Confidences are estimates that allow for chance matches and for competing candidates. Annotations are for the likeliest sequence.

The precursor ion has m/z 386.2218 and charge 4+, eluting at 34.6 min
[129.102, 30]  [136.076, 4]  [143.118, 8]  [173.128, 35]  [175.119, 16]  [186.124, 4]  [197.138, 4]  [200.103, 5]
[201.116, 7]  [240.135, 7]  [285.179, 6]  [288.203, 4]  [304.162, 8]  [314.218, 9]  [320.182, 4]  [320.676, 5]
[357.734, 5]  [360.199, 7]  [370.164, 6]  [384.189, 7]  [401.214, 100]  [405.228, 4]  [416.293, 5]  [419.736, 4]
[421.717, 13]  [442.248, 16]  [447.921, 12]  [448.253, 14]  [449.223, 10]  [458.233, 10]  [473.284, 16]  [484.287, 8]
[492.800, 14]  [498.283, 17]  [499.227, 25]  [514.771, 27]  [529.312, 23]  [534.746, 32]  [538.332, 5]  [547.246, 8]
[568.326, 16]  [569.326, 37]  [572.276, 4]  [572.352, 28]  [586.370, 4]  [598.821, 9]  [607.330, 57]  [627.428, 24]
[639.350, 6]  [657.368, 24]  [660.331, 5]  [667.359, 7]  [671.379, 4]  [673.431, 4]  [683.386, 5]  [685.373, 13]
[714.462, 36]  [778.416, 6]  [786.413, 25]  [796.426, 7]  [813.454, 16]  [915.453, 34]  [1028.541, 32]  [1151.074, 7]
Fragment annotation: 173.128 is a2+ | 175.119 is y1+ | 186.124 is int(KG) | 304.162 is y2+ | 314.218 is b6++ | 320.182 is y5-H2O++ | 320.676 is y5-NH3++ | 384.189 is y3-NH3+ | 401.214 is y3+ | 405.228 is y10+++ | 447.921 is y11+++ | 448.253 is y11+++ iso1 | 449.223 is y7-H2O++ | 458.233 is y7++ | 498.283 is b9-H2O++ | 514.771 is y8++ | 529.312 is y4+ | 598.821 is y10-NH3++ | 607.330 is y10++ | 627.428 is b6+ | 639.350 is y5-H2O+ | 657.368 is y5+ | 671.379 is y11++ | 786.413 is y6+ | 915.453 is y7+ | 1028.541 is y8+
Ranked matches: {"SLKGKLEEQKPER": 0.99}
Modified residues: none | Formula: C66H116N20O22 | Cleavages seen: 10 of 12 | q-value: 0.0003 | Protein: Translationally-controlled tumor protein (Tpt1, P63028) | Location: 98-110 | Taxon: Mus musculus | Residues whose order the peaks leave open: S1-L2, G4-K5

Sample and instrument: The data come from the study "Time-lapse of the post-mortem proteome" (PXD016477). The sample was obtained from Mus musculus. Conditions of this sample: strain: CBB6F1; material: mandible (dentary); genotype: wild type; treatment: post-mortem at 21 °C; time: 24 h post-mortem. Protein cleavage by trypsin. MS used: Q Exactive.